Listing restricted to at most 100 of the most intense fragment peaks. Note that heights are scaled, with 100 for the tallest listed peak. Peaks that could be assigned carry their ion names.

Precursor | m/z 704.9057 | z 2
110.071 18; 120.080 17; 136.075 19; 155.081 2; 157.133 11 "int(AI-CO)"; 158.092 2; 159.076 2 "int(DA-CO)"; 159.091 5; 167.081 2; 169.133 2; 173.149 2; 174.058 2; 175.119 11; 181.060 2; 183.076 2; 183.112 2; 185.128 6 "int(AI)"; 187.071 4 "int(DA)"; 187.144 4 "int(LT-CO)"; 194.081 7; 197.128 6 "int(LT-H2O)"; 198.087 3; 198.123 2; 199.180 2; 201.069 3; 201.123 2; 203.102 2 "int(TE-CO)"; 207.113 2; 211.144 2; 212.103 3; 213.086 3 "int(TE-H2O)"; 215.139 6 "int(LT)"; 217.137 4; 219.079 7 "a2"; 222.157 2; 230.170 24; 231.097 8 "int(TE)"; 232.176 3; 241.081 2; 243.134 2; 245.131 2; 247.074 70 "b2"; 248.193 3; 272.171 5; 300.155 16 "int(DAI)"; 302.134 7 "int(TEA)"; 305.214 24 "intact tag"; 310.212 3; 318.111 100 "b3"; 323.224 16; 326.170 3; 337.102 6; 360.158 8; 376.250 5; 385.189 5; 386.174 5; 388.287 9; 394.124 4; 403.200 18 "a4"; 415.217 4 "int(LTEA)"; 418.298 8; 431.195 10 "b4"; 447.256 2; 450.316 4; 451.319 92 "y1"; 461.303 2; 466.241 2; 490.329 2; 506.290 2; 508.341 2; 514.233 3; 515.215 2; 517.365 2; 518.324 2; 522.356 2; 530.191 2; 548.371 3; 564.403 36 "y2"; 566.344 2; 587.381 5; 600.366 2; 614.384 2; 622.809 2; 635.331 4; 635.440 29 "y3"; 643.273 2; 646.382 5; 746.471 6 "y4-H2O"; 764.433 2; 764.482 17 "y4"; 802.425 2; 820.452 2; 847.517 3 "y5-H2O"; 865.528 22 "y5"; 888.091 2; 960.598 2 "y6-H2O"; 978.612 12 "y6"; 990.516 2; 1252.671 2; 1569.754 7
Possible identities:
1) MDAILTEAIK(tmtpro) | near certain
Modifications: a TMTpro tag on K10; Molecular formula: C56[13C]7H110N12[15N]2O19S; Precursor error: +0.0 ppm; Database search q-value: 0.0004; Measured neutral mass: 1407.797 Da; Order taken from the database: M1-D2

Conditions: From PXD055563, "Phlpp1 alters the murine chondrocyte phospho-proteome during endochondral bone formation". Sample organism: Mus musculus. Experimental condition: material: chondrocytes; extract: total protein (unenriched); fraction: 09. Cleaved with trypsin. Analysis was carried out on Orbitrap Fusion Lumos.